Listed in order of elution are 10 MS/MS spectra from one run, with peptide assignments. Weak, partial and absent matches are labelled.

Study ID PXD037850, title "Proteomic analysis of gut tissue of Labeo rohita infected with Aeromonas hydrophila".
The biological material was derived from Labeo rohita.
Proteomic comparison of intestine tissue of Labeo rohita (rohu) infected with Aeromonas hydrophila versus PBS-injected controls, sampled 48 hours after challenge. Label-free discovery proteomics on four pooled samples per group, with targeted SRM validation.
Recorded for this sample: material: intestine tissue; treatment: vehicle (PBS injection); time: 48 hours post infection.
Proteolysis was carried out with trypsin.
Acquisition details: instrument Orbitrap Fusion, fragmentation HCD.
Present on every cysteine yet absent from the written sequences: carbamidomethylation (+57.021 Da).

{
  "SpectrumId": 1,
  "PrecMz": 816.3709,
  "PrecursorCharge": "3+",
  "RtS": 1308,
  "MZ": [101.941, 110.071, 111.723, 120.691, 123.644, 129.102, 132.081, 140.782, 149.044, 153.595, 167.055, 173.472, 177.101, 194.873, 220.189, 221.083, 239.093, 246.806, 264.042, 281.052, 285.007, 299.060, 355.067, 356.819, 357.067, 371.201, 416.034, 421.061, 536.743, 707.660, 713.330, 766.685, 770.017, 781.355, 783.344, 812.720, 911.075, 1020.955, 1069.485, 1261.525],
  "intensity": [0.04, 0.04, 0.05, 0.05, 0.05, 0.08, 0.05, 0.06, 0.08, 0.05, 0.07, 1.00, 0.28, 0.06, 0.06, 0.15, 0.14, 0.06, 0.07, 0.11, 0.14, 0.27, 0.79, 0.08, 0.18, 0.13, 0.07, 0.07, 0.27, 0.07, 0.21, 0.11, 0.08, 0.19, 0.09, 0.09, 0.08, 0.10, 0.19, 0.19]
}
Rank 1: no peptide assigned

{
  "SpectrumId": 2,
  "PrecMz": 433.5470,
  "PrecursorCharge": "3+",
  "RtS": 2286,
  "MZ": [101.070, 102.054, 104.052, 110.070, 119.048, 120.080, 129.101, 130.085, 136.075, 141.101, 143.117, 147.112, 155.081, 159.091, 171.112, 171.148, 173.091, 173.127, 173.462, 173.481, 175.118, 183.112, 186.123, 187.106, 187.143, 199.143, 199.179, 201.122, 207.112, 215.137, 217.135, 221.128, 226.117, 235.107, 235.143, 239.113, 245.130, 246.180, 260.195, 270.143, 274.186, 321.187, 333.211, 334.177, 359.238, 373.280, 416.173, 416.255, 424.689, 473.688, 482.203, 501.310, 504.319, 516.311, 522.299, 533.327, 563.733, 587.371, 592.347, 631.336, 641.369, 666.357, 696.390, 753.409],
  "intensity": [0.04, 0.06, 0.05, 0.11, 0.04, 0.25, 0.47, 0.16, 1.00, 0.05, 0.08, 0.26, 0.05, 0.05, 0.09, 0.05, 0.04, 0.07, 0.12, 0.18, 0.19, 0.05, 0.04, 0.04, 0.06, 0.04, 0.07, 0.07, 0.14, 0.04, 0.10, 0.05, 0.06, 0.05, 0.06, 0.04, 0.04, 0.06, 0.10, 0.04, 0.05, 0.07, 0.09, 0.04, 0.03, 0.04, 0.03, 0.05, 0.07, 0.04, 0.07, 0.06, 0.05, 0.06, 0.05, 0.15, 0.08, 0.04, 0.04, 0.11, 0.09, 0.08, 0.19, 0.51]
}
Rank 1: no peptide assigned

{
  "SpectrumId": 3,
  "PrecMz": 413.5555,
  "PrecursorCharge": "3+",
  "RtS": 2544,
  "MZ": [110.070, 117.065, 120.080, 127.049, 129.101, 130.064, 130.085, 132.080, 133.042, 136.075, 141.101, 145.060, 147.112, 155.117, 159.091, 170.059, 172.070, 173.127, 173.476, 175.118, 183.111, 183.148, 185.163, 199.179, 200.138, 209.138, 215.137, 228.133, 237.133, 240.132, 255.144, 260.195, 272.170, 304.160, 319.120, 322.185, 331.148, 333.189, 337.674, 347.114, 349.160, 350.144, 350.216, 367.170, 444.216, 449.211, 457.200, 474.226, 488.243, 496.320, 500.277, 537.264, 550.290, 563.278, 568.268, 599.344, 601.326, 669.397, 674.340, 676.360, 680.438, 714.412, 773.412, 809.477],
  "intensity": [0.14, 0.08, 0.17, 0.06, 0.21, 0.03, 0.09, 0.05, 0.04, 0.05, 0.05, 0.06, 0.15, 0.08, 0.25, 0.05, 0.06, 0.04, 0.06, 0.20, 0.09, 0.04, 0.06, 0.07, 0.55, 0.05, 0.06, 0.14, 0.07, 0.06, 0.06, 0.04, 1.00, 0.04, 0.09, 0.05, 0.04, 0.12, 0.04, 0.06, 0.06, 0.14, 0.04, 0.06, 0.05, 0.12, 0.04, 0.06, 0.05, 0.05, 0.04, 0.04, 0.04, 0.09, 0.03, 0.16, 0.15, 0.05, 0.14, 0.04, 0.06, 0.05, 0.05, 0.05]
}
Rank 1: QTHVPLTEWK (prob. 0.95)
Explained peaks: 110.070: immonium H, 129.101: y1-H2O, 130.085: y1-NH3, 147.112: y1, 159.091: immonium W, 333.189: y2, 349.160: b3-H2O, 350.144: b3-NH3, 367.170: b3, 444.216: y3-H2O, 449.211: b4-NH3, 563.278: y4, 676.360: y5, 773.412: y6

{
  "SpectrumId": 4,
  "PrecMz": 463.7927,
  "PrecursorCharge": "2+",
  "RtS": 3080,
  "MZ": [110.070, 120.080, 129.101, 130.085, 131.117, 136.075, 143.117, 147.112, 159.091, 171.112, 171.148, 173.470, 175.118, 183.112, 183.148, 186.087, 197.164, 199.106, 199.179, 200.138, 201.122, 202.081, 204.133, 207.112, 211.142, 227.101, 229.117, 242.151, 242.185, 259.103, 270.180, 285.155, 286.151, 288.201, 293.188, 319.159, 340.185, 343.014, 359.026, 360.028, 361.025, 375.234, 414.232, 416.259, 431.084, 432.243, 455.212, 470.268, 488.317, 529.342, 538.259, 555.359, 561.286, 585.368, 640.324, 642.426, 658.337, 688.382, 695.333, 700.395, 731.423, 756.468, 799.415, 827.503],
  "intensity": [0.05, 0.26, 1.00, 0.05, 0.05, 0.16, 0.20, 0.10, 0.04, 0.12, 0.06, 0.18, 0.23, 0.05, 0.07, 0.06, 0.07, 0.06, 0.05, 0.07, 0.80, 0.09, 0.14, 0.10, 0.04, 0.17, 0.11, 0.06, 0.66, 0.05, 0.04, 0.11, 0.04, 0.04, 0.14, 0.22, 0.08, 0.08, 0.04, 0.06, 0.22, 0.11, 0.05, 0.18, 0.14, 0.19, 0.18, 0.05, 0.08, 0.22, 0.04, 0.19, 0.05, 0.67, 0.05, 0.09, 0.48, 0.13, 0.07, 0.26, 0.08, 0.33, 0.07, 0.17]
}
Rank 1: VANLLLQR (prob. 0.95)
Explained peaks: 143.117: a2, 171.112: b2, 175.118: y1, 285.155: b3, 286.151: y2-NH3, 416.259: y3, 529.342: y4, 642.426: y5, 756.468: y6, 827.503: y7
Probably mixed in: DIDPIVTR/2 at m/z 464.76, with 229.117: b2, 375.234: y3, 488.317: y4, 585.368: y5, 700.395: y6

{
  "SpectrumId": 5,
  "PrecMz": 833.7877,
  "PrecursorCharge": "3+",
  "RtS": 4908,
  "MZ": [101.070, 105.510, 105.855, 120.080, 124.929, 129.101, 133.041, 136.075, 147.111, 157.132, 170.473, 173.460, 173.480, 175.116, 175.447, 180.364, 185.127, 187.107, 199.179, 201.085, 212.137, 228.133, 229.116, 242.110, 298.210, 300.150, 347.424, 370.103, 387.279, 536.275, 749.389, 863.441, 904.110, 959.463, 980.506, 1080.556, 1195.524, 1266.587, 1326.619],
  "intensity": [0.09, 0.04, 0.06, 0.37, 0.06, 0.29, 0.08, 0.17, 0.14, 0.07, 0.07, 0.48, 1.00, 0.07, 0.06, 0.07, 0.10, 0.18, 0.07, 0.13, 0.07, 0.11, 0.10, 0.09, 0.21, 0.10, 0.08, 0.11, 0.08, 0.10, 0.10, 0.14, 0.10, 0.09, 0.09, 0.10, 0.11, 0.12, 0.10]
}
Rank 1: ALIIEPSKELAEQTLNNVNQFK (prob. 0.90)
Explained peaks: 101.070: immonium Q, 120.080: immonium F, 129.101: y1-H2O, 147.111: y1, 157.132: a2, 185.127: b2, 298.210: b3, 536.275: y4, 749.389: y6, 863.441: y7, 980.506: y17++

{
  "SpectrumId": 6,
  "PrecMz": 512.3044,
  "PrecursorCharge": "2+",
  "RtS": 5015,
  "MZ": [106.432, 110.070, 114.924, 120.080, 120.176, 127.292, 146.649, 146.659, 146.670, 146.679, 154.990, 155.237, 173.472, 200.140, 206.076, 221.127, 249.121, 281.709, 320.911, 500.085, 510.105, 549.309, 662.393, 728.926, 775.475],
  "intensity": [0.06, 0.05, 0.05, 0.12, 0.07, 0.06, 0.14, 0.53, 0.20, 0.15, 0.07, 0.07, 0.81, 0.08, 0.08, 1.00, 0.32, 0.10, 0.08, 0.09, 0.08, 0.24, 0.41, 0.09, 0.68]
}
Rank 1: TFLINFIR (prob. 0.55)
Explained peaks: 120.080: immonium F, 221.127: a2, 249.121: b2, 549.309: y4, 662.393: y5, 775.475: y6

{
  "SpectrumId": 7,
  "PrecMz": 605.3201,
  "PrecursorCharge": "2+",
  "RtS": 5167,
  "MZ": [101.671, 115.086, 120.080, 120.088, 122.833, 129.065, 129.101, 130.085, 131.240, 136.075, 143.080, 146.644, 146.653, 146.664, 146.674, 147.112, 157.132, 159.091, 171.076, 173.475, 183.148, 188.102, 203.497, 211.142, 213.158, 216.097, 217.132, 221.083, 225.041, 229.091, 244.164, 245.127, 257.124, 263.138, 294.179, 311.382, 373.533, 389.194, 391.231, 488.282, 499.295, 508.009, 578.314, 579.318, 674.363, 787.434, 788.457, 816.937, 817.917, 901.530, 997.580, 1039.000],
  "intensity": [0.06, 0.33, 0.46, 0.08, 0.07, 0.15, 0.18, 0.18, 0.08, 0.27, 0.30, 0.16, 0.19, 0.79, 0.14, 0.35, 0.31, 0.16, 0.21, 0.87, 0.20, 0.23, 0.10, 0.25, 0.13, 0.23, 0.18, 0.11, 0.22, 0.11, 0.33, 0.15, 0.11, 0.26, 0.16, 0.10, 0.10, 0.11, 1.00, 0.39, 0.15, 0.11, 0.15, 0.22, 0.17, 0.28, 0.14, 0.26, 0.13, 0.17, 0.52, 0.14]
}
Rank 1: none found

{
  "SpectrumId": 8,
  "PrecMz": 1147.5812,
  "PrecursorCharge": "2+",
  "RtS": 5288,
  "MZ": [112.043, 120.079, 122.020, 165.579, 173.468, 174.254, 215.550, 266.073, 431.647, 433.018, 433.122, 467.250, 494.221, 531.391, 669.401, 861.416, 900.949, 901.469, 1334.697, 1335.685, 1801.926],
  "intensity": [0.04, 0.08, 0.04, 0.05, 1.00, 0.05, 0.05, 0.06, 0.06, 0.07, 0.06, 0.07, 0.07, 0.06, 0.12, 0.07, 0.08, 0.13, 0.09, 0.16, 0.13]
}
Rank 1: SSFATPGVNVGLFCSTPGVAIGR (prob. 0.60)
Explained peaks: 120.079: immonium F, 494.221: b5, 669.401: y7, 861.416: b9, 1334.697: y13

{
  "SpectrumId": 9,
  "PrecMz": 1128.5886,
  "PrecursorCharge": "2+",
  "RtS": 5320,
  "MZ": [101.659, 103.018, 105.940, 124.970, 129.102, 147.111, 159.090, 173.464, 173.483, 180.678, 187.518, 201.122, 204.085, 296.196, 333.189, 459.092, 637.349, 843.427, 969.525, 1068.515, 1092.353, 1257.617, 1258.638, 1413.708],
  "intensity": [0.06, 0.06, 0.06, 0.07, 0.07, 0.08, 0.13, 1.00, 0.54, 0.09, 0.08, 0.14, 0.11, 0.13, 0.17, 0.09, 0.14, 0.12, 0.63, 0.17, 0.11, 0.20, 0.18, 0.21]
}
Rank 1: VTIWASNAGVSSNPPTDLIWK (prob. 0.90)
Explained peaks: 129.102: y1-H2O, 147.111: y1, 159.090: immonium W, 201.122: b2, 296.196: b3-H2O, 333.189: y2, 637.349: int. PPTDLI, 843.427: b8, 969.525: y8

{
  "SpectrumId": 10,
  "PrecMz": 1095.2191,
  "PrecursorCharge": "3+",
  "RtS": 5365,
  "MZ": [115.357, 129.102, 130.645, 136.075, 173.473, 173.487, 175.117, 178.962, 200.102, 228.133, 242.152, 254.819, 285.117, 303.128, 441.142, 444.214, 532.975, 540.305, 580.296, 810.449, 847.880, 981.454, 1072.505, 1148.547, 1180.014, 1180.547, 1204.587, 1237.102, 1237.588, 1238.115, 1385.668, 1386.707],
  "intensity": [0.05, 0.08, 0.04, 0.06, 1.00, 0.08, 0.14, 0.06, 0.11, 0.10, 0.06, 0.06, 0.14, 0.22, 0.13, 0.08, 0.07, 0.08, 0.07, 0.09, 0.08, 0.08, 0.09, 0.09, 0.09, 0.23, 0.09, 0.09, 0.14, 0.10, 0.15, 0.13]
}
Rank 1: unknown